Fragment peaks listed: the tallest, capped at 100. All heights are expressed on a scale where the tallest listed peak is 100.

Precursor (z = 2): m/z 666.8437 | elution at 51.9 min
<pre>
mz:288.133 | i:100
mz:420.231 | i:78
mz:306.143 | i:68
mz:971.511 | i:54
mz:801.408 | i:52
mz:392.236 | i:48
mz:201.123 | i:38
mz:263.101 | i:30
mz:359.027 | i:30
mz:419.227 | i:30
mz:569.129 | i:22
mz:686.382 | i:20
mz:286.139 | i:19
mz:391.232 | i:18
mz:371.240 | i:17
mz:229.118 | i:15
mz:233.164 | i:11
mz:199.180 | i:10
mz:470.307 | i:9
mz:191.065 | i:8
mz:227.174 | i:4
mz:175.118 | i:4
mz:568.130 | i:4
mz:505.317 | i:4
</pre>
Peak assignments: 175.118 = y1; 263.101 = b2; 286.139 = int. GID; 371.240 = y3; 470.307 = y4; 686.382 = y6; 801.408 = y7; 971.511 = y9
Putative IDs:
1. FDVGIDSEVPVR [0.99]
PTMs: none
Molecular formula: C59H93N15O20
Theoretical neutral mass: 1331.6721 Da
Cleavages seen: 7 of 11
Order not fixed by the main ion series: F1-D2, G4-I5, S7-E8, P10-V11

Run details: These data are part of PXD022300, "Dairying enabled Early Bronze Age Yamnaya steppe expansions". Sample details: organism: Homo sapiens; material: dental calculus (ancient). Peptides were generated by digestion with trypsin. The mass spectrometer was Q Exactive HF.